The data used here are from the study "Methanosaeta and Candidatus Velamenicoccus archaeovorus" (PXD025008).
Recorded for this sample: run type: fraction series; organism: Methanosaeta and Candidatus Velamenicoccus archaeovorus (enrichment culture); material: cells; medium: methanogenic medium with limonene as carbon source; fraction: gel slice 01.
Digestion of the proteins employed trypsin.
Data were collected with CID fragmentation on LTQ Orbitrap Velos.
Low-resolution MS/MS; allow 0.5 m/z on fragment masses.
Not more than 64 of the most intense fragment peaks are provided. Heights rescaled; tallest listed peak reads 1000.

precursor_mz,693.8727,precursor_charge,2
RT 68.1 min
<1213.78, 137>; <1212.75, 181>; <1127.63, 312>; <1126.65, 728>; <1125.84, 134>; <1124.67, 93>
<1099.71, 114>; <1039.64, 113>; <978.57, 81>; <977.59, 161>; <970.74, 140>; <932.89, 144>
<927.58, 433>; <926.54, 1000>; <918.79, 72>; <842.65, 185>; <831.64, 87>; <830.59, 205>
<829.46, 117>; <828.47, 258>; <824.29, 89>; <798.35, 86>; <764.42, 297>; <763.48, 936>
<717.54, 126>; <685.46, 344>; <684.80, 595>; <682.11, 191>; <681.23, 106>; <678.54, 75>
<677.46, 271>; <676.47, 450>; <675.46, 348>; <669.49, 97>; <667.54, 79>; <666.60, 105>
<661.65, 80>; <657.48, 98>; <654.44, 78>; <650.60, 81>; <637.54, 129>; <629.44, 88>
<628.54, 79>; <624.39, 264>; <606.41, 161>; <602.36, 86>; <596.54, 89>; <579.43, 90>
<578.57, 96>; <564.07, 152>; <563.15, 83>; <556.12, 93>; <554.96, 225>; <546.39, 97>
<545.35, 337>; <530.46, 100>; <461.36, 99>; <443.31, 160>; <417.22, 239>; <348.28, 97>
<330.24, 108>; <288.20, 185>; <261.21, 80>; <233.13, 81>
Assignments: y2 (288.20), y3 (417.22), y4 (545.35), y6 (763.48), y7 (926.54), y8 (1039.64), y9 (1126.65), y9^2 (564.07), y10^2 (637.54), b2 (261.21), b3 (348.28), b4 (461.36), b5 (624.39), b9 (1099.71), b10 (1212.75), y10-H2O^2 (628.54), b3-H2O (330.24), b4-H2O (443.31), b5-H2O (606.41), a2 (233.13), precursor-H2O^2 (684.80), y4+i (546.39), y6+i (764.42), y7+i (927.58), y9+i (1127.63), b10+i (1213.78)
Suggested sequence: IFSLYAFQEIR [secure]
Modified residues: none
Formula: C67H99N15O17
Precursor mass error: -2.5 ppm
Neutral mass: 1385.731 Da